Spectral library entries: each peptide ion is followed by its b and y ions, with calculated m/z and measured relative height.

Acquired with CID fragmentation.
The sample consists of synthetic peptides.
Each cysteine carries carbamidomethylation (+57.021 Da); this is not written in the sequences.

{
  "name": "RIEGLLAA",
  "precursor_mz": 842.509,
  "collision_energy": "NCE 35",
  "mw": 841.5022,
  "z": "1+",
  "peakList": [[270.192, 0.09, "b2"], [399.235, 1.00, "b3"], [456.257, 0.11, "b4"], [569.341, 0.16, "b5"], [682.425, 0.29, "b6"], [686.408, 0.07, "y7"], [753.462, 0.75, "b7"]]
}

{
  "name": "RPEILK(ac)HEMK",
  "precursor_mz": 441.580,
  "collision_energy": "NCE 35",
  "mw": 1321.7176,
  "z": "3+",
  "peakList": [[147.113, 0.05, "y1"], [248.648, 0.02, "b4^2"], [254.161, 0.05, "b2"], [272.631, 0.07, "y4^2"], [278.153, 0.21, "y2"], [357.684, 0.08, "y5^2"], [383.204, 0.13, "b3"], [390.242, 0.08, "b6^2"], [407.196, 0.05, "y3"], [414.226, 0.10, "y6^2"], [458.772, 0.17, "b7^2"], [470.768, 0.09, "y7^2"], [496.288, 0.22, "b4"], [523.293, 1.00, "b8^2"], [535.289, 0.02, "y8^2"], [544.255, 0.27, "y4"], [583.816, 0.06, "y9^2"], [588.813, 0.29, "b9^2"], [609.372, 0.11, "b5"], [714.360, 0.15, "y5"], [779.477, 0.12, "b6"], [827.444, 0.04, "y6"]]
}

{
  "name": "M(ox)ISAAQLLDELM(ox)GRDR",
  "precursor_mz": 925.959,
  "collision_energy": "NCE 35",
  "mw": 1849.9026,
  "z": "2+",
  "peakList": [[290.146, 0.01, "y2"], [348.159, 0.01, "b3"], [419.196, 0.01, "b4"], [446.247, 0.01, "y3"], [490.233, 0.02, "b5"], [503.268, 0.02, "y4"], [504.232, 0.01, "y8^2"], [617.316, 0.02, "y10^2"], [618.292, 0.05, "b6"], [650.304, 0.05, "y5"], [681.346, 0.06, "y11^2"], [716.864, 0.03, "y12^2"], [731.376, 0.14, "b7"], [752.383, 0.05, "y13^2"], [763.388, 0.15, "y6"], [781.389, 0.02, "b14^2"], [795.899, 0.05, "y14^2"], [844.460, 0.14, "b8"], [852.441, 0.06, "y15^2"], [892.431, 1.00, "y7"], [959.487, 0.40, "b9"], [1007.457, 0.03, "y8"], [1088.529, 0.06, "b10"], [1120.542, 0.02, "y9"], [1201.613, 0.01, "b11"], [1233.626, 0.02, "y10"], [1348.649, 0.02, "b12"], [1561.771, 0.02, "b14"], [1676.798, 0.20, "b15"]]
}

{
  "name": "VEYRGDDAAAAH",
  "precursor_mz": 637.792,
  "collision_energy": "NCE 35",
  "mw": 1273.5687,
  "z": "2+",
  "peakList": [[227.114, 0.06, "y2"], [298.151, 0.05, "y3"], [440.225, 0.18, "y5"], [489.220, 0.02, "b9^2"], [523.736, 1.00, "y10^2"], [524.738, 0.04, "b10^2"], [548.283, 0.02, "b4"], [555.252, 0.05, "y6"], [560.257, 0.08, "b11^2"], [588.257, 0.03, "y11^2"], [605.304, 0.03, "b5"], [720.331, 0.08, "b6"], [727.301, 0.02, "y8"], [835.358, 0.30, "b7"], [906.395, 0.04, "b8"], [977.432, 0.09, "b9"], [1048.469, 0.24, "b10"], [1119.506, 0.91, "b11"]]
}

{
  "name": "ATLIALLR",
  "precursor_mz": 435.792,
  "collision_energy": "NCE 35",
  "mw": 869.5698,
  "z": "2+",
  "peakList": [[173.092, 0.16, "b2"], [175.119, 0.09, "y1"], [286.176, 0.12, "b3"], [288.203, 0.21, "y2"], [349.750, 0.39, "y6^2"], [399.260, 0.45, "b4"], [400.274, 0.14, "y7^2"], [401.287, 0.35, "y3"], [470.297, 0.21, "b5"], [472.324, 1.00, "y4"], [583.381, 0.13, "b6"], [585.408, 0.67, "y5"], [696.465, 0.08, "b7"], [698.492, 0.54, "y6"]]
}

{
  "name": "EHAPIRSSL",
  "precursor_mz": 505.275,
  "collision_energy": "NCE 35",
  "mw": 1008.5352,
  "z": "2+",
  "peakList": [[219.134, 0.01, "y2"], [267.109, 0.25, "b2"], [338.146, 0.33, "b3"], [372.224, 0.01, "y7^2"], [439.728, 0.08, "b8^2"], [440.754, 0.08, "y8^2"], [462.267, 0.08, "y4"], [575.351, 0.02, "y5"], [672.404, 1.00, "y6"], [743.441, 0.57, "y7"]]
}